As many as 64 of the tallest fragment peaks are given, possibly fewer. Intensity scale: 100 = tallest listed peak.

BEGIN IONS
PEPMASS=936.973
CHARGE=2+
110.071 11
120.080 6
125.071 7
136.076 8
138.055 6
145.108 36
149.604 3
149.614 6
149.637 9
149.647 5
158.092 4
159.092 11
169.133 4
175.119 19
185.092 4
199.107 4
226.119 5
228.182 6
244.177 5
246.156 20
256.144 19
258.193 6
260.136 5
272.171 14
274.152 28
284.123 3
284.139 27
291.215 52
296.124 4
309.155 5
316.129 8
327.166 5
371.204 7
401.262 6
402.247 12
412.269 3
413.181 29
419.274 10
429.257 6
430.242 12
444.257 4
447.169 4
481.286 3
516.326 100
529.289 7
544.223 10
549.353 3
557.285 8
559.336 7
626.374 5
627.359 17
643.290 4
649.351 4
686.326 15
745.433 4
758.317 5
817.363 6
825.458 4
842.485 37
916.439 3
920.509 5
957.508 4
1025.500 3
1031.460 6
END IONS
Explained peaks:
y1+ 291.22
y2+ 419.27
y3+ 516.33
y5+ 745.43
y6+ 842.49
y7+ 957.51
b1+ 274.15
b2+ 371.20
b3+ 557.29
b4+ 686.33
b5+ 817.36
b6+ 916.44
b7+ 1031.46
y2-H2O+ 401.26
y2-NH3+ 402.25
y4-H2O+ 626.37
y4-NH3+ 627.36
y6-NH3+ 825.46
a1+ 246.16
a3+ 529.29
int PT 199.11
int QP 226.12
int PW-CO 256.14
int PW 284.14
int PTQ-H2O 309.16
int WE 316.13
int PTQ 327.17
int PWE 413.18
int WEM 447.17
int PWEM 544.22
int PWEMV 643.29
int PWEMVD 758.32
immonium W 159.09
intact tag 145.11
Suggested sequence: [iTRAQ4plex]-EPWEMVDPTQPQK[iTRAQ4plex]
Certainty: 99%
Could also be: none found
Modifications: an iTRAQ 4-plex tag on the N-terminus and an iTRAQ 4-plex tag on K13
Molecular formula: C78[13C]6H129N19[15N]2O25S
Monoisotopic mass: 1871.9331 Da
Intensity explained: 74%
Backbone bonds with an ion: 11 of 12
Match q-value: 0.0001
Protein match: Normal mucosa of esophagus-specific gene 1 protein (Nmes1, Q810Q5)
Location: 49-61
Precursor neutral mass: 1871.931 Da
Order not shown by the fragments: T9-Q10

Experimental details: Sample organism: Mus musculus. Sample details: material: sperm; itraq mix: Cmtm4 knockout and wild type. The enzyme used for digestion was trypsin. Tandem mass spectra were obtained on Q Exactive.